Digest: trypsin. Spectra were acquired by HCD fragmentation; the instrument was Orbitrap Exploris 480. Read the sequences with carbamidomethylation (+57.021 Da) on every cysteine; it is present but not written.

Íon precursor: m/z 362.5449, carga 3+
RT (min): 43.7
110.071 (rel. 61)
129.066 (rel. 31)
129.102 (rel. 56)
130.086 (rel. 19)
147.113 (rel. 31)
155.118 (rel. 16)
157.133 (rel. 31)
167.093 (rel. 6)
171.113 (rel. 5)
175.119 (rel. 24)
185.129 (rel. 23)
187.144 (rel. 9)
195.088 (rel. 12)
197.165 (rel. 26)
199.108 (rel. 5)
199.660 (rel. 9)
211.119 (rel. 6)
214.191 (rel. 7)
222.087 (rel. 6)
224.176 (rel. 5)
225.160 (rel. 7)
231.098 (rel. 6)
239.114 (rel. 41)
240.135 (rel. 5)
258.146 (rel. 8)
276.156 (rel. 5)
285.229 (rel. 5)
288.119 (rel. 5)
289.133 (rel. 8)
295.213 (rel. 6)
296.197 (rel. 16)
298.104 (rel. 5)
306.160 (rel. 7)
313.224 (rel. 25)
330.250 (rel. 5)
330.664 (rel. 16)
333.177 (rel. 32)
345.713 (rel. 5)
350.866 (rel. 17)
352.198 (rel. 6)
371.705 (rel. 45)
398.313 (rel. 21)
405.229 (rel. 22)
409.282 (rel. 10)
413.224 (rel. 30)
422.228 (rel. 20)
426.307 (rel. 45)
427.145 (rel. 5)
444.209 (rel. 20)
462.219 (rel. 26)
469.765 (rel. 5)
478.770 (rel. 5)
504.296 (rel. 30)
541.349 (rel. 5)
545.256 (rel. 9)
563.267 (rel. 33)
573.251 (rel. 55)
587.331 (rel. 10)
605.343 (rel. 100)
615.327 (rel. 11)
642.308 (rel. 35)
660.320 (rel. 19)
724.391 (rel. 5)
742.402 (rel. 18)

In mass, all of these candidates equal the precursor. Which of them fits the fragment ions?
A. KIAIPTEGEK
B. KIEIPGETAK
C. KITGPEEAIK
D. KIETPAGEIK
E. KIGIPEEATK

It's A: KIAIPTEGEK. The b and y ions that match come to 10 for A, 1 for B, 1 for C, 1 for D and 1 for E.

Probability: 99%
Matched peaks:
* 147.113 = y1
* 276.156 = y2
* 333.177 = y3
* 167.093 = y3++
* 462.219 = y4
* 563.267 = y5
* 660.320 = y6
* 330.664 = y6++
* 313.224 = b3
* 426.307 = b4
* 129.102 = y1-H2O
* 130.086 = y1-NH3
* 258.146 = y2-H2O
* 444.209 = y4-H2O
* 545.256 = y5-H2O
* 642.308 = y6-H2O
* 224.176 = b2-H2O
* 225.160 = b2-NH3
* 295.213 = b3-H2O
* 296.197 = b3-NH3
* 409.282 = b4-NH3
* 214.191 = a2
* 285.229 = a3
* 398.313 = a4
* 288.119 = TEG internal